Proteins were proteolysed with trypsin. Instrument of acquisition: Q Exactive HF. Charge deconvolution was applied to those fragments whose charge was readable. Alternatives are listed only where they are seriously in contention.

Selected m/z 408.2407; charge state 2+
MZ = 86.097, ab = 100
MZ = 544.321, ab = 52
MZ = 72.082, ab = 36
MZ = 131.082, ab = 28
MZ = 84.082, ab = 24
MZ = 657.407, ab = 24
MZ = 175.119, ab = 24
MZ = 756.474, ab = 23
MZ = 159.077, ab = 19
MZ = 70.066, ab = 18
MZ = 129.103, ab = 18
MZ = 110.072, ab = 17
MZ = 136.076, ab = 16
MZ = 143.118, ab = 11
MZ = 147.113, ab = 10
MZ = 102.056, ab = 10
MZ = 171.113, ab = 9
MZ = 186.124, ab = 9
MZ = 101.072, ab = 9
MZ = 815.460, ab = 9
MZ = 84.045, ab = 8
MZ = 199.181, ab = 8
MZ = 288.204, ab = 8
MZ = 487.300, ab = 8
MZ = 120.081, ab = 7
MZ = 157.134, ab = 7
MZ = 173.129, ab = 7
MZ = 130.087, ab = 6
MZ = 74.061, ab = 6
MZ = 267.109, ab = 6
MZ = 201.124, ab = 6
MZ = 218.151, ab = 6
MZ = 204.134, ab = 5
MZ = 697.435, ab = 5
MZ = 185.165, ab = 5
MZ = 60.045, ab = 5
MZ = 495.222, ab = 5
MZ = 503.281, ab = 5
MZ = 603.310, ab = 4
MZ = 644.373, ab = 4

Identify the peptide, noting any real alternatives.
SALGAQLR, probability 0.99

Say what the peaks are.
y1 175.12; y2 288.20; y4 487.30; y5 544.32; y6 657.41; b2 159.08; a1 60.05; a2 131.08; internal-LG-CO 143.12; internal-LG 171.11; immonium Q-NH3 84.05; immonium L/I 86.10; immonium Q 101.07

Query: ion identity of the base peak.
m/z 86.097 is assigned as immonium L/I, that is, the immonium ion of leucine or isoleucine.

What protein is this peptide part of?
Rieske domain-containing protein (SMACR_09295, A0A8S9A1D5), residues 515 to 522.

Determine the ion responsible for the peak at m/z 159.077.
The peak at m/z 159.077 is b2: the first 2 residues (SA), charge 1+.